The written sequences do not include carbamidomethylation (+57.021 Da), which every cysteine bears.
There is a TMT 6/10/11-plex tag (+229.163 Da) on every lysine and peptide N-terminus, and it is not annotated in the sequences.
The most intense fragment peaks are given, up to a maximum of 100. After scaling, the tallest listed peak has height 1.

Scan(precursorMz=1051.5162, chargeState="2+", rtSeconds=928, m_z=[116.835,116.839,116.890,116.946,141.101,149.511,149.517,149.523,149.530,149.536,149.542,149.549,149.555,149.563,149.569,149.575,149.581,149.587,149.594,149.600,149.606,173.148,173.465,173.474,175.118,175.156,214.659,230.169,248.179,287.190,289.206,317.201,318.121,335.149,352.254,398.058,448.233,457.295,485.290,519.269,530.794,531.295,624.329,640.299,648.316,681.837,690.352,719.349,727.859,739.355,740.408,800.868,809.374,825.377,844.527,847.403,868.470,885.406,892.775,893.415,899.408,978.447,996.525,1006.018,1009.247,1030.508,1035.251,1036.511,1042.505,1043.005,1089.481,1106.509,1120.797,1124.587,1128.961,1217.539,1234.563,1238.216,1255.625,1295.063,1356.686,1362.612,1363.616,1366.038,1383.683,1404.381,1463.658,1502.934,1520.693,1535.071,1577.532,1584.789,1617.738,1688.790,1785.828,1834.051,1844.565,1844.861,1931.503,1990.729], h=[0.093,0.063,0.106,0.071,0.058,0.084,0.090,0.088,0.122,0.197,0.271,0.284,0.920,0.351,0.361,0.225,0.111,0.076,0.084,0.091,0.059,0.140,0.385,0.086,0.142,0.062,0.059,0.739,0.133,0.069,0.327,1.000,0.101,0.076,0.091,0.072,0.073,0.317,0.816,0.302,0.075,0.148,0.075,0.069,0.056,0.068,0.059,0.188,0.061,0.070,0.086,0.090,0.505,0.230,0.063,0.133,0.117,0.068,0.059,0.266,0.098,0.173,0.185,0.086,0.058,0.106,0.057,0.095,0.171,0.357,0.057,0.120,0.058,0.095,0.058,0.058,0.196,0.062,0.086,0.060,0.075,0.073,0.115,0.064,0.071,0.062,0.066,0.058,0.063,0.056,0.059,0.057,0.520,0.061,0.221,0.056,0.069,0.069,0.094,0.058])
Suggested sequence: SPAPGTQQQMQAEALCR
P(correct): 99%
Elemental formula: C83[13C]4H145N26[15N]O29S2
Calculated monoisotopic mass: 2101.0247 Da
Precursor error: -3.3 ppm
Share of listed intensity explained: 52%
Cleavages seen: 16 of 16
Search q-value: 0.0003
Protein: Serine-threonine protein kinase-like protein (CTHT_0071600, G0SFP5)
Residues: 784-800
Species: Chaetomium thermophilum
Explained peaks:
y1	175.118
intact tag	230.169
a1	289.206
b1	317.201
y2-NH3	318.121
y2	335.149
y3	448.233
a3	457.295
b3	485.290
y4	519.269
internal PGTQQQ	640.299
y5	648.316
y6	719.349
b6	740.408
y14-NH3^2+	800.868
y14^2+	809.374
y7	847.403
b7	868.470
y16^2+	893.415
y8	978.447
b8	996.525
p-H2O^2+	1042.505
p-NH3^2+	1043.005
y9-NH3	1089.481
y9	1106.509
b9	1124.587
y10-NH3	1217.539
y10	1234.563
b10	1255.625
y11	1362.612
y11 isotope	1363.616
b11	1383.683
y12	1463.658
y13	1520.693
y14	1617.738
y15	1688.790
y16	1785.828

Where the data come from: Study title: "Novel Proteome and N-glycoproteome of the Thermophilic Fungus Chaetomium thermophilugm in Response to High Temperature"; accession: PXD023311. Biological source: Thermochaetoides thermophila. Cleaved with trypsin. Data were collected with HCD fragmentation on Q Exactive Plus.